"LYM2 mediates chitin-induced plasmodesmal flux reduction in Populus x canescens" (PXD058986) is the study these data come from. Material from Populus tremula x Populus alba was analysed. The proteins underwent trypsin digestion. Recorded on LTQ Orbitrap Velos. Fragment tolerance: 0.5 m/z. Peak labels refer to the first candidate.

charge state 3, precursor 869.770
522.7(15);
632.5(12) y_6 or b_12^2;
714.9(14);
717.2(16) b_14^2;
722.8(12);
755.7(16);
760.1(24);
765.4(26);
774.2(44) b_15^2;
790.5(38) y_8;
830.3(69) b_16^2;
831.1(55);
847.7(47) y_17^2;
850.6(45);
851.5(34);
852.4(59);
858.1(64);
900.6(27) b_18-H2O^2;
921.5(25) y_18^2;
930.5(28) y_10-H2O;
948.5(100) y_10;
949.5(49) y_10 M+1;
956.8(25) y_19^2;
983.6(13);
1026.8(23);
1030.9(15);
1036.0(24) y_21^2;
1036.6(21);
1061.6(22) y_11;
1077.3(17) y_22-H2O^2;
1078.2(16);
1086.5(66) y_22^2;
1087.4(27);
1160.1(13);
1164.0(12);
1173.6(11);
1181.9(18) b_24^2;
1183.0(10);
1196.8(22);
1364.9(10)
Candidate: TDGYTSAAFHPDGLILGTGTSEAVVK, fairly confident
PTMs: none | Formula: C115H179N29O40 | Share of listed intensity explained: 53% | Observed mass: 2606.288 Da